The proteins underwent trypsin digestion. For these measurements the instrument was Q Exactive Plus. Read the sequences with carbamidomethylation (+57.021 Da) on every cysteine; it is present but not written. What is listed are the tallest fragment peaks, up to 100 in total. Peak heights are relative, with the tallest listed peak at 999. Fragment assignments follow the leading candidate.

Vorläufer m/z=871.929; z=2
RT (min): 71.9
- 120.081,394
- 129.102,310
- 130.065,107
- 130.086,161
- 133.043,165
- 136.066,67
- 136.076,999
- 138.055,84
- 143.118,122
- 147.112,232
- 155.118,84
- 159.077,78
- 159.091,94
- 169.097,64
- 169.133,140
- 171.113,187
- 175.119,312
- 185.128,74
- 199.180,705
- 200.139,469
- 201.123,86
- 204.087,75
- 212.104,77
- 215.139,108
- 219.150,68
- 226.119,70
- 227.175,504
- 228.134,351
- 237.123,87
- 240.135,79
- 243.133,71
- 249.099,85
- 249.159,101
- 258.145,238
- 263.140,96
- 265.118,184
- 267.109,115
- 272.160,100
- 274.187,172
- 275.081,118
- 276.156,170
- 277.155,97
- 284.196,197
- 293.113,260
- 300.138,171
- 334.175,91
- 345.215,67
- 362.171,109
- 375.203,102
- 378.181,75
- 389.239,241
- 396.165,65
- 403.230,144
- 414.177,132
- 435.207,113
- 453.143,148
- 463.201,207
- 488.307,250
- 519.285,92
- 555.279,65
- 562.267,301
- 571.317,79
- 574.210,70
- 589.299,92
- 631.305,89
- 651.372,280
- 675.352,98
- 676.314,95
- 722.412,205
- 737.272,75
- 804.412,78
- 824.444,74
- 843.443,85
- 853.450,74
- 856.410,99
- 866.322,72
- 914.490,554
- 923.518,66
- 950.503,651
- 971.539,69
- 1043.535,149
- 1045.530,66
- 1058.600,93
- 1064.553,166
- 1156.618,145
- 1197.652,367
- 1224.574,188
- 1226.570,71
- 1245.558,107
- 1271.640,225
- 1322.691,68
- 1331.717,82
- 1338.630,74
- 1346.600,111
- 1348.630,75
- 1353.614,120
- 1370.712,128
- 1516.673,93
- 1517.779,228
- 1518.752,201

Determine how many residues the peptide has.
Residue count: 14.

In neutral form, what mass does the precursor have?
First m/z − 1.00728, then × 2: 1741.843 Da.

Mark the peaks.
147.11 y1, 276.16 y2, 389.24 y3, 488.31 y4, 651.37 y5, 722.41 y6, 853.45 y7, 950.50 y8, 1064.55 y9, 1224.57 y10, 1353.61 y11, 1516.67 y12, 227.18 b2, 519.29 b4, 129.10 y1-H2O, 130.09 y1-NH3, 258.15 y2-H2O, 199.18 a2, 300.14 int PMA, 334.18 int AYV, 414.18 int NPMA, 453.14 int YEC, 463.20 int PMAY, 562.27 int PMAYV, 675.35 int PMAYVI, 133.04 Imm-C(cam), 136.08 Imm-Y

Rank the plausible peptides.
LLYECNPMAYVIEK, 99%

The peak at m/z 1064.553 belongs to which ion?
The signal at m/z 1064.553 is annotated y9: the last 9 residues (NPMAYVIEK), charge 1+.